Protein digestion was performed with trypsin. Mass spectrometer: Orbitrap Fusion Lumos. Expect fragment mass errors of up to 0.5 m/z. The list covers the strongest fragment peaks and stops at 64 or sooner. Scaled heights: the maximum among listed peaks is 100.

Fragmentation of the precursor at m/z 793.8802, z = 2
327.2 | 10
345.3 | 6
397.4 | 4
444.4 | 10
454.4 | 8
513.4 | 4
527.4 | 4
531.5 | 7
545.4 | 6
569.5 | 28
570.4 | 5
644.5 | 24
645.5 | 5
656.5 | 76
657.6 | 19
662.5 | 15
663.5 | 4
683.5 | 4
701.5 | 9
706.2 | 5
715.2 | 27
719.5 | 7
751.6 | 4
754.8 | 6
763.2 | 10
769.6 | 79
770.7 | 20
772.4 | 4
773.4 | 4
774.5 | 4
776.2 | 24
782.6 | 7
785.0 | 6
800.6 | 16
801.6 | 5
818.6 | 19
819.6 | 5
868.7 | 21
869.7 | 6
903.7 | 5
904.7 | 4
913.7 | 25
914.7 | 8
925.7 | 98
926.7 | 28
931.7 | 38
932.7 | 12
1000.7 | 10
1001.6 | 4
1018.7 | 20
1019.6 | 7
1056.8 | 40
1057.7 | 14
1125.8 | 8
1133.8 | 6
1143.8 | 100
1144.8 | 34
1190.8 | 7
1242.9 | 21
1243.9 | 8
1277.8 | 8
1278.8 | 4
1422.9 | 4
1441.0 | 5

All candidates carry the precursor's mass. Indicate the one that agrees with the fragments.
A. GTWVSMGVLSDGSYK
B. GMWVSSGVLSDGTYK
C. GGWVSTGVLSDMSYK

A, i.e. GTWVSMGVLSDGSYK. Count of matched b and y ions: 23 for A, 3 for B and 5 for C.

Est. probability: 0.99
Peak labels: 397.4 (y3), 454.4 (y4), 569.5 (y5), 656.5 (y6), 769.6 (y7), 868.7 (y8), 925.7 (y9), 1056.8 (y10), 1143.8 (y11), 1242.9 (y12), 715.2 (y13++), 345.3 (b3), 444.4 (b4), 531.5 (b5), 662.5 (b6), 719.5 (b7), 818.6 (b8), 931.7 (b9), 1018.7 (b10), 1133.8 (b11), 1190.8 (b12), 1277.8 (b13), 1441.0 (b14), 751.6 (y7-H2O), 1125.8 (y11-H2O), 513.4 (b5-H2O), 644.5 (b6-H2O), 701.5 (b7-H2O), 800.6 (b8-H2O), 913.7 (b9-H2O), 1000.7 (b10-H2O), 1422.9 (b14-H2O), 903.7 (a9), 570.4 (y5 13C), 657.6 (y6 13C), 663.5 (b6 13C), 770.7 (y7 13C), 819.6 (b8 13C), 869.7 (y8 13C), 914.7 (b9-H2O 13C), 926.7 (y9 13C), 932.7 (b9 13C), 1001.6 (b10-H2O 13C), 1019.6 (b10 13C), 1057.7 (y10 13C), 1144.8 (y11 13C), 1243.9 (y12 13C), 1278.8 (b13 13C)